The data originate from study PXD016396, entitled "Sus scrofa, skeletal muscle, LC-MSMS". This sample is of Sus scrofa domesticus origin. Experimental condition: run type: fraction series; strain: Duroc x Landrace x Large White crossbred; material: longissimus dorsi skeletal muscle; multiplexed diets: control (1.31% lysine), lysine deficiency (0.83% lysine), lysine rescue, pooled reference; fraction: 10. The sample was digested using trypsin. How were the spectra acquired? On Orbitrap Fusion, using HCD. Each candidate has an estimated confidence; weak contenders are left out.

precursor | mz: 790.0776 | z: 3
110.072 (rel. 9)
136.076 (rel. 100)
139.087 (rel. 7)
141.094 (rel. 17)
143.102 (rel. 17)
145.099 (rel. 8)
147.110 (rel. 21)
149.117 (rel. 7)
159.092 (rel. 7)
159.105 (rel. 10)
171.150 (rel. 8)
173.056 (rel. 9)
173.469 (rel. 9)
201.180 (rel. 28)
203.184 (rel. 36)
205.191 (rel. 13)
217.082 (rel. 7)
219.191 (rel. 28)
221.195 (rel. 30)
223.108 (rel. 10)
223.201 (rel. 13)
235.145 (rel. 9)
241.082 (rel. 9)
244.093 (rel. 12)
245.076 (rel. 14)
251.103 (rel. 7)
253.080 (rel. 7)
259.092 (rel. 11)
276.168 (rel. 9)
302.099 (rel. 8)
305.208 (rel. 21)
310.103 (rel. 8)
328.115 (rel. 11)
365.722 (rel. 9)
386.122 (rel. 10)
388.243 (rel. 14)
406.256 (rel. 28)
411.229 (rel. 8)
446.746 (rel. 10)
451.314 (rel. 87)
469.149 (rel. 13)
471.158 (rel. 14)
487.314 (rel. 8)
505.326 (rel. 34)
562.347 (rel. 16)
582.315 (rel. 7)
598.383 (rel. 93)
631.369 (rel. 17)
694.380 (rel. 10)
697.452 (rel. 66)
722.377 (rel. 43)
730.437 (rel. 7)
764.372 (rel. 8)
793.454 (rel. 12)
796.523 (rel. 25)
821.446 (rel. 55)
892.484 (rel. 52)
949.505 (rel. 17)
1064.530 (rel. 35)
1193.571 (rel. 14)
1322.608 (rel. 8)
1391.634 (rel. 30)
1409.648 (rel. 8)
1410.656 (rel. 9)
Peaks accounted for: 451.314 (y1 +K[iTRAQ8plex]) | 598.383 (y2 +F) | 697.452 (y3 +V) | 796.523 (y4 +V) | 406.256 (b1 +[iTRAQ8plex]-T) | 505.326 (b2 +V) | 562.347 (b3 +G) | 722.377 (b4 +C[Carbamidomethyl]) | 821.446 (b5 +V) | 892.484 (b6 +A) | 949.505 (b7 +G) | 1064.530 (b8 +D) | 1193.571 (b9 +E) | 1322.608 (b10 +E) | 1409.648 (b11 +S) | 487.314 (b2-H2O) | 1391.634 (b11-H2O) | 694.380 (a4) | 793.454 (a5) | 173.056 (int. GD) | 217.082 (int. ES) | 223.108 (int. SY-CO) | 241.082 (int. EE-H2O) | 244.093 (int. AGD) | 245.076 (int. DE) | 251.103 (int. SY) | 259.092 (int. EE) | 302.099 (int. GDE) | 136.076 (Y immonium) | 1410.656 (b11 isotope)
Candidates:
* [iTRAQ8plex]-TVGC[Carbamidomethyl]VAGDEESYVVFK[iTRAQ8plex] [firm]
Formula: C91[13C]14H166N24[15N]2O33S
Error: -5.6 ppm
Cleavages seen: 15 of 15
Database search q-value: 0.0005
From protein: Creatine kinase M-type (CKM, Q5XLD3)
Residues: 71-86
Neutral mass: 2367.211 Da
Order not fixed by the main ion series: none